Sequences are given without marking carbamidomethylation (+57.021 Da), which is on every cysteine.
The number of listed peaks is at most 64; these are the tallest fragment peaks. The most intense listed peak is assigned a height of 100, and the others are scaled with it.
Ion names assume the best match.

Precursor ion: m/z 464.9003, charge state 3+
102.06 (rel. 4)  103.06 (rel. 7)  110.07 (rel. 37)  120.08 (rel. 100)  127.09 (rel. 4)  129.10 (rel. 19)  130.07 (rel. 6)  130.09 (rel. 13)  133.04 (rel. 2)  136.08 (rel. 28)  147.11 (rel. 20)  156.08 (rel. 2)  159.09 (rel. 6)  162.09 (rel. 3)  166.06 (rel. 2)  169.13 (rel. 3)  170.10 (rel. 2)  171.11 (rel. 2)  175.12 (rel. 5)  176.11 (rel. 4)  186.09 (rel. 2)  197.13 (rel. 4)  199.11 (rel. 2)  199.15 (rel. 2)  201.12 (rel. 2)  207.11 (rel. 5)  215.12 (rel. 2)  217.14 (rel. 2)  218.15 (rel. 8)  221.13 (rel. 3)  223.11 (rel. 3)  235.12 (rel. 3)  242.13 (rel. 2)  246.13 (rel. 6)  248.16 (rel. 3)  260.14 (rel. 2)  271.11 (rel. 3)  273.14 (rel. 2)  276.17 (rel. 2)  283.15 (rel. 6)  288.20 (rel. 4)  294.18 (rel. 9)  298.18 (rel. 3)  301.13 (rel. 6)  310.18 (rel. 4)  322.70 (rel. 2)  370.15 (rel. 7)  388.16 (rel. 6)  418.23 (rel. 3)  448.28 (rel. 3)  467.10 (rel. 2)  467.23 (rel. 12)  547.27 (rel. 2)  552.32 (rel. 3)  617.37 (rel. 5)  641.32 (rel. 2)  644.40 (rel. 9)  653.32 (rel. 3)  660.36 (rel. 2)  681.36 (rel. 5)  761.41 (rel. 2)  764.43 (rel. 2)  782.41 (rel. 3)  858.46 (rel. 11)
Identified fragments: 102.06 [immonium E] | 110.07 [immonium H] | 120.08 [immonium F] | 129.10 [y(1)-H2O] | 130.09 [y(1)-NH3] | 136.08 [immonium Y] | 147.11 [y(1)] | 171.11 [internal-PT-CO] | 199.11 [internal-PT] | 201.12 [y(2)-NH3] | 207.11 [a(2)] | 218.15 [y(2)] | 235.12 [internal-HP] | 273.14 [internal-YH-CO] | 301.13 [internal-YH] | 370.15 [internal-SYH-H2O] | 388.16 [internal-SYH] | 418.23 [y(4)] | 547.27 [y(5)] | 641.32 [internal-PTLEAE] | 660.36 [y(6)] | 761.41 [y(7)] | 858.46 [y(8)]
Candidates:
  FSYHPTLEAEAK (99%)
Mods: none
Elemental formula: C64H93N15O20
Monoisotopic mass: 1391.6721 Da
Intensity explained: 65%
Bonds covered: 7 of 11
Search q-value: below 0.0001
Protein match: Slk19p (KER1, Q5ADT0)
Position in protein: 66-77
Species: Candida albicans
Precursor neutral mass: 1391.679 Da

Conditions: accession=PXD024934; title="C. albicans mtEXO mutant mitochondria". The material is from Candida albicans. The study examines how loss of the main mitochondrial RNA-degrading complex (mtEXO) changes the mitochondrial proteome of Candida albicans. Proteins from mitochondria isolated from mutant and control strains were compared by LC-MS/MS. Sample details: material: isolated mitochondria; extract: FASP trypsin digest. The protease used was trypsin. Acquired on LTQ Orbitrap Elite with HCD.